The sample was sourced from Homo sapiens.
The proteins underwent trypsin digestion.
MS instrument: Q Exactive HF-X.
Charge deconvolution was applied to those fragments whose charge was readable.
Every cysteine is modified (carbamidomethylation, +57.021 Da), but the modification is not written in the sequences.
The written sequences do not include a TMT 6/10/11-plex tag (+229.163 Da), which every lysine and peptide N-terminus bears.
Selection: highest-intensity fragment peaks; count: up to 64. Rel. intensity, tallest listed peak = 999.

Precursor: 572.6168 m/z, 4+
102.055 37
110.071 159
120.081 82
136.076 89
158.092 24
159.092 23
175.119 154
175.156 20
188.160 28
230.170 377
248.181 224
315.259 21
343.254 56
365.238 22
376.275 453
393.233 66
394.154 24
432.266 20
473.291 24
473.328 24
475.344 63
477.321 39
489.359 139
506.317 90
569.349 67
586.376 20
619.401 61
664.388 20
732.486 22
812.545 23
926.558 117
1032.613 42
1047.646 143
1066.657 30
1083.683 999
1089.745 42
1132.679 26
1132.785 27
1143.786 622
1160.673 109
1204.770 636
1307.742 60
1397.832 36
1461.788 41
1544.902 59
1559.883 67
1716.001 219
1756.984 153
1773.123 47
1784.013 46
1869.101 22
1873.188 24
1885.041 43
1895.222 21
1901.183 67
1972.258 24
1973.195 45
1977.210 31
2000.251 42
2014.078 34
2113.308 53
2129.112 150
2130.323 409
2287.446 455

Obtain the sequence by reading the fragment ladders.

With a charge of 4+, the precursor at m/z 572.6168 amounts to 2286.438 Da as a neutral molecule.

y series (read from the C-terminus; start 19.018, water plus a proton):
y1 175.119: +156.101 = R
y 1083.683: +908.564 = an unresolved gap
y 1895.222: +811.539 = an unresolved gap
From the end of the y ladder to the whole peptide (MH+): 392.22 = Y with the terminal +229.16

b series (read from the N-terminus; start 1.007, a proton):
b1 393.233: +392.226 = Y with the terminal +229.16
b2 506.317: +113.084 = L/I
b3 619.401: +113.084 = L/I
b4 732.486: +113.085 = L/I
b5 1089.745: +357.259 = K(+229.16)
b6 1204.770: +115.025 = D
b 1773.123: +568.353 = an unresolved gap
b 1901.183: +128.060 = Q
b 2000.251: +99.068 = V
Beyond the last b ion, up to the whole peptide (MH+, less water): 269.18 = perhaps L/I + R (order unknown)

b 2000.251 plus y 175.119 differs from the neutral mass plus two protons by 113.08 = L/I

So far the sequence reads YLLLKD[568.353]QVLR, with masses in place of the unread parts. Each L may be isoleucine.

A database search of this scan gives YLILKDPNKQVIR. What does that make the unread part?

Gap 568.353 -> PNK(+229.16) (568.354)
Whole peptide: calculated 2286.440 Da, measured 2286.438.

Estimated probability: 0.99
Explained peaks: 136.076 immonium Y | 158.092 y1-NH3 | 175.119 y1 | 230.170 whole tag | 365.238 a1 | 393.233 b1 | 506.317 b2 | 586.376 internal-LKD | 619.401 b3 | 732.486 b4 | 1066.657 y7-NH3 | 1083.683 y7 | 1089.745 b5 | 1204.770 b6 | 1773.123 b9 | 1873.188 a10 | 1895.222 y12 | 1901.183 b10 | 1972.258 a11 | 2000.251 b11 | 2287.446 parent